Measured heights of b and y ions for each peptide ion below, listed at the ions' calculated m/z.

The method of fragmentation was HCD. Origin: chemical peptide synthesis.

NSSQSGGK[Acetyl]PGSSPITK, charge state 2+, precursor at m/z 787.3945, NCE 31
• 147.113 / 2 [y1]
• 202.082 / 16 [b2]
• 248.160 / 8 [y2]
• 417.173 / 5 [b4]
• 458.297 / 20 [y4]
• 504.205 / 2 [b5]
• 545.329 / 6 [y5]
• 689.383 / 2 [y7]
• 786.436 / 100 [y8]
• 788.353 / 4 [b8]
• 956.541 / 5 [y9]
• 1013.563 / 10 [y10]
• 1070.584 / 21 [y11]
• 1157.616 / 28 [y12]
• 1285.675 / 2 [y13]
• 1372.707 / 2 [y14]

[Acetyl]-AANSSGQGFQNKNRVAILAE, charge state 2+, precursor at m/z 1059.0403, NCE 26
• 185.092 / 6 [b2]
• 219.098 / 5 [y2]
• 299.135 / 13 [b3]
• 332.182 / 4 [y3]
• 386.167 / 22 [b4]
• 473.199 / 4 [b5]
• 530.221 / 3 [b6]
• 658.279 / 5 [b7]
• 715.301 / 19 [b8]
• 730.404 / 6 [y13++]
• 751.858 / 14 [b14++]
• 771.472 / 13 [y7]
• 801.393 / 25 [b15++]
• 822.944 / 18 [y15++]
• 836.911 / 44 [b16++]
• 862.369 / 4 [b9]
• 866.460 / 14 [y16++]
• 885.515 / 22 [y8]
• 893.453 / 100 [b17++]
• 909.977 / 19 [y17++]
• 949.995 / 77 [b18++]
• 966.998 / 16 [y18++]
• 985.514 / 54 [b19++]
• 1002.516 / 39 [y19++]
• 1013.610 / 8 [y9]
• 1127.653 / 14 [y10]
• 1255.712 / 14 [y11]
• 1346.608 / 4 [b13]
• 1459.802 / 14 [y13]
• 1601.778 / 3 [b15]
• 1644.882 / 5 [y15]

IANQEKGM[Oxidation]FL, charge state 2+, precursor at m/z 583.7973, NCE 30
• 132.102 / 41 [y1]
• 185.128 / 100 [b2]
• 279.170 / 62 [y2]
• 299.171 / 19 [b3]
• 371.198 / 9 [b7++]
• 427.230 / 7 [b4]
• 444.716 / 16 [b8++]
• 483.227 / 16 [y4]
• 491.737 / 20 [y8++]
• 527.255 / 11 [y9++]
• 556.273 / 8 [b5]
• 611.322 / 29 [y5]
• 740.365 / 39 [y6]
• 741.389 / 22 [b7]
• 868.423 / 26 [y7]
• 888.424 / 46 [b8]
• 982.466 / 80 [y8]
• 1035.493 / 16 [b9]
• 1053.503 / 59 [y9]

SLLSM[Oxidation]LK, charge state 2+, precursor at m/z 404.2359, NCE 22
• 201.123 / 38 [b2]
• 304.178 / 5 [y5++]
• 314.207 / 3 [b3]
• 360.720 / 3 [y6++]
• 407.232 / 2 [y3]
• 494.264 / 25 [y4]
• 607.348 / 100 [y5]
• 720.432 / 1 [y6]

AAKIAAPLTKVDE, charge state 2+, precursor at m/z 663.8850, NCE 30
• 148.060 / 35 [y1]
• 263.087 / 15 [y2]
• 271.176 / 12 [b3]
• 312.197 / 4 [b7++]
• 362.156 / 9 [y3]
• 384.261 / 24 [b4]
• 455.298 / 40 [b5]
• 483.311 / 14 [b10++]
• 490.251 / 23 [y4]
• 526.335 / 73 [b6]
• 532.845 / 63 [b11++]
• 590.358 / 69 [b12++]
• 591.298 / 19 [y5]
• 736.472 / 25 [b8]
• 801.435 / 100 [y7]
• 837.519 / 40 [b9]
• 872.472 / 52 [y8]
• 943.509 / 43 [y9]
• 965.614 / 12 [b10]

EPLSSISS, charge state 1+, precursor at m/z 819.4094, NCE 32
• 193.082 / 67 [y2]
• 227.103 / 57 [b2]
• 306.166 / 17 [y3]
• 340.187 / 67 [b3]
• 427.219 / 90 [b4]
• 514.251 / 100 [b5]
• 627.335 / 43 [b6]
• 690.367 / 27 [y7]
• 714.367 / 20 [b7]

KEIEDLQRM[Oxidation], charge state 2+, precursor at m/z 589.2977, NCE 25
• 166.053 / 5 [y1]
• 258.145 / 15 [b2]
• 322.154 / 13 [y2]
• 371.229 / 28 [b3]
• 450.213 / 13 [y3]
• 460.729 / 3 [y7++]
• 500.271 / 12 [b4]
• 506.775 / 28 [b8++]
• 525.250 / 1 [y8++]
• 563.297 / 41 [y4]
• 615.298 / 28 [b5]
• 678.324 / 41 [y5]
• 728.383 / 7 [b6]
• 807.367 / 58 [y6]
• 856.441 / 28 [b7]
• 920.451 / 100 [y7]
• 1012.542 / 4 [b8]
• 1049.493 / 79 [y8]

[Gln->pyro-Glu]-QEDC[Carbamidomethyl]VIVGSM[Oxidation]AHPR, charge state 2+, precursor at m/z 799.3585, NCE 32
• 175.119 / 6 [y1]
• 241.082 / 12 [b2]
• 272.172 / 57 [y2]
• 356.109 / 28 [b3]
• 386.182 / 3 [y7++]
• 409.231 / 13 [y3]
• 435.716 / 7 [y8++]
• 480.268 / 10 [y4]
• 492.258 / 9 [y9++]
• 516.139 / 60 [b4]
• 541.792 / 2 [y10++]
• 615.208 / 48 [b5]
• 621.808 / 3 [y11++]
• 627.303 / 5 [y5]
• 714.335 / 12 [y6]
• 728.292 / 21 [b6]
• 771.357 / 100 [y7]
• 827.360 / 6 [b7]
• 870.425 / 81 [y8]
• 983.509 / 51 [y9]
• 1082.578 / 8 [y10]
• 1326.545 / 3 [b12]

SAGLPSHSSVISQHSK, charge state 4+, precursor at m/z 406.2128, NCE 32
• 147.113 / 41 [y1]
• 159.076 / 55 [b2]
• 216.098 / 34 [b3]
• 234.145 / 28 [y2]
• 293.651 / 11 [y5++]
• 371.204 / 40 [y3]
• 431.890 / 7 [y12+++]
• 499.262 / 13 [y4]
• 555.289 / 29 [y10++]
• 586.294 / 100 [y5]
• 598.805 / 13 [y11++]
• 626.320 / 5 [b13++]
• 647.331 / 50 [y12++]
• 699.378 / 44 [y6]
• 798.447 / 7 [y7]
• 885.479 / 24 [y8]
• 923.458 / 11 [b10]
• 972.511 / 37 [y9]

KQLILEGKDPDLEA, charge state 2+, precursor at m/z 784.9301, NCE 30
• 219.098 / 11 [y2]
• 257.161 / 45 [b2]
• 332.182 / 14 [y3]
• 370.245 / 92 [b3]
• 447.209 / 3 [y4]
• 483.329 / 100 [b4]
• 513.303 / 21 [b9++]
• 544.261 / 95 [y5]
• 561.830 / 7 [b10++]
• 596.413 / 52 [b5]
• 619.343 / 63 [b11++]
• 659.288 / 16 [y6]
• 675.885 / 66 [b12++]
• 725.456 / 49 [b6]
• 740.406 / 66 [b13++]
• 782.477 / 11 [b7]
• 787.383 / 12 [y7]
• 844.405 / 64 [y8]
• 910.572 / 21 [b8]
• 973.447 / 45 [y9]
• 1025.599 / 55 [b9]
• 1086.531 / 63 [y10]
• 1199.615 / 30 [y11]
• 1237.679 / 14 [b11]
• 1312.699 / 27 [y12]
• 1350.763 / 8 [b12]
• 1440.758 / 4 [y13]

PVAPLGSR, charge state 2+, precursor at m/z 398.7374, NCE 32
• 175.119 / 44 [y1]
• 197.128 / 49 [b2]
• 262.151 / 4 [y2]
• 265.158 / 11 [y5++]
• 268.166 / 17 [b3]
• 319.172 / 9 [y3]
• 432.257 / 11 [y4]
• 529.309 / 75 [y5]
• 600.346 / 100 [y6]
• 699.415 / 35 [y7]

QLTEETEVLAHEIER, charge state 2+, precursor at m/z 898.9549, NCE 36
• 175.119 / 50 [y1]
• 242.150 / 51 [b2]
• 343.198 / 32 [b3]
• 417.246 / 34 [y3]
• 546.288 / 43 [y4]
• 683.347 / 74 [y5]
• 754.384 / 100 [y6]
• 867.468 / 96 [y7]
• 966.537 / 54 [y8]
• 1095.579 / 45 [y9]
• 1196.627 / 92 [y10]
• 1325.670 / 43 [y11]
• 1454.712 / 24 [y12]
• 1555.760 / 75 [y13]

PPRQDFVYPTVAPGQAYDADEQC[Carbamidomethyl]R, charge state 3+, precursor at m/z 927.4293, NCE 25
• 175.119 / 2 [y1]
• 335.150 / 2 [y2]
• 420.722 / 4 [b7++]
• 463.208 / 3 [y3]
• 502.253 / 12 [b8++]
• 550.780 / 6 [b9++]
• 594.299 / 5 [b5]
• 601.304 / 24 [b10++]
• 650.838 / 26 [b11++]
• 686.356 / 57 [b12++]
• 705.291 / 100 [y12++]
• 707.278 / 6 [y5]
• 734.883 / 3 [b13++]
• 740.810 / 31 [y13++]
• 763.394 / 2 [b14++]
• 778.315 / 11 [y6]
• 827.423 / 6 [b15++]
• 840.436 / 16 [b7]
• 862.941 / 7 [b16++]
• 889.394 / 14 [y16++]
• 893.342 / 14 [y7]
• 944.473 / 3 [b17++]
• 970.926 / 5 [y17++]
• 1001.987 / 3 [b18++]
• 1003.500 / 35 [b8]
• 1056.405 / 22 [y8]
• 1095.019 / 2 [b20++]
• 1127.442 / 18 [y9]
• 1159.540 / 1 [b21++]
• 1201.600 / 4 [b10]
• 1255.501 / 4 [y10]
• 1300.668 / 12 [b11]
• 1312.522 / 9 [y11]
• 1371.706 / 39 [b12]
• 1409.575 / 71 [y12]
• 1480.612 / 14 [y13]
• 1579.681 / 2 [y14]
• 1777.781 / 2 [y16]